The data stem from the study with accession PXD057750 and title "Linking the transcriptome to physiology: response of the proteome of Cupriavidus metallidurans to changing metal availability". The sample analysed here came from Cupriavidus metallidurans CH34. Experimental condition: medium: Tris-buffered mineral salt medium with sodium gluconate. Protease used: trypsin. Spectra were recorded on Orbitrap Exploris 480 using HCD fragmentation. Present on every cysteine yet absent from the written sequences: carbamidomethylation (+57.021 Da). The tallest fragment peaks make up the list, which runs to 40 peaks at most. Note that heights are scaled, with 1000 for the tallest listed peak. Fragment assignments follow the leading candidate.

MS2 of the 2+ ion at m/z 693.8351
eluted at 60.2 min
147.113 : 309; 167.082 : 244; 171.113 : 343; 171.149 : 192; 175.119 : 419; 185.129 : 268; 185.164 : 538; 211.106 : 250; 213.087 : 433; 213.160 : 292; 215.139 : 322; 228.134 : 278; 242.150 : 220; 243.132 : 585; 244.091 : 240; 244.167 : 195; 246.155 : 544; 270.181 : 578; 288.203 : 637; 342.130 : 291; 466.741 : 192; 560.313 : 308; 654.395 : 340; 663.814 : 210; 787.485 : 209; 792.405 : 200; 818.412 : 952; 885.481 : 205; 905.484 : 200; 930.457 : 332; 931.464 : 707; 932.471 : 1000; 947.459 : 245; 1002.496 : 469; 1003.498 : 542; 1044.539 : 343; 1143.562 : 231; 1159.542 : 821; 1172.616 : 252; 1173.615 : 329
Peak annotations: y1 +R 175.119; y2 +L 288.203; y7 818.412; y8 +E 947.459; y10 +PD 1159.542; b2 +VQ 228.134; b2-17 211.106; internal PDE 342.130
Leading candidate: VQPDEPGNFDLR (probable, 90%)
Elemental formula: C60H91N17O21
Calculated monoisotopic mass: 1385.6575 Da
Explained intensity: 25%
Backbone bonds with an ion: 5 of 11
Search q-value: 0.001
Species: Cupriavidus metallidurans
Stretches of unproven order: V1-Q2, P3-D4, P6-D10